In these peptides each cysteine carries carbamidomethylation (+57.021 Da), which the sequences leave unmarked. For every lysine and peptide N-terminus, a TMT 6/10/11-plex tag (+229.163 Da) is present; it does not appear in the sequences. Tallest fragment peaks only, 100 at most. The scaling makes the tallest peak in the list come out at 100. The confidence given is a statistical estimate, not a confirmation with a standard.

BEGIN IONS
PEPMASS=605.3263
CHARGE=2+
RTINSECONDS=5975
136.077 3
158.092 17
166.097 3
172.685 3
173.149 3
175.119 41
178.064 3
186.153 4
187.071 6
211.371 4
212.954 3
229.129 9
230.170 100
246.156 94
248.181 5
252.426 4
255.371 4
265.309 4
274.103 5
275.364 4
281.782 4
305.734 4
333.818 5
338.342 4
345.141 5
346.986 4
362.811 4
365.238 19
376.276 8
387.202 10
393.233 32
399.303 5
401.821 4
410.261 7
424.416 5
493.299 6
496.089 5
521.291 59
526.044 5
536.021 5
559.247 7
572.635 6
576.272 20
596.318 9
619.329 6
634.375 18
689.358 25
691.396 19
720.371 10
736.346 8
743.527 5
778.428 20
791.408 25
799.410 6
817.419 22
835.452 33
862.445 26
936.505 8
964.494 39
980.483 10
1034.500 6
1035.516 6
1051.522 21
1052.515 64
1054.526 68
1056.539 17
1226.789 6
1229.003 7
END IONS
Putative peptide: YQLGSGEAR, probability 99%
Chemical formula: C49[13C]4H85N14[15N]O17
Calculated monoisotopic mass: 1208.6352 Da
Error: +2.3 ppm
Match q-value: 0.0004
Neutral mass: 1208.638 Da
Order taken from the database: none
Explained peaks: 136.077 = imm. Y | 158.092 = y1-17 | 175.119 = y1 | 187.071 = GE internal | 229.129 = y2-17 | 230.170 = intact tag | 246.156 = y2 | 274.103 = SGE internal | 345.141 = SGEA internal | 365.238 = a1 | 393.233 = b1 | 493.299 = a2 | 521.291 = b2 | 559.247 = y6-17 | 576.272 = y6 | 596.318 = precursor-18^2 | 634.375 = b3 | 689.358 = y7 | 691.396 = b4 | 778.428 = b5 | 799.410 = y8-18 | 817.419 = y8 | 835.452 = b6 | 964.494 = b7

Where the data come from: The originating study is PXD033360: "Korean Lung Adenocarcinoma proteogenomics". Organism: Homo sapiens. Sample conditions: material: lung tissue; clinical group: never-smoker lung adenocarcinoma without EGFR or ALK alteration; extract: tryptic peptides, high-pH reversed-phase fraction, global proteome; fraction: 11. Digestion protease: trypsin. Acquisition: HCD on Q Exactive.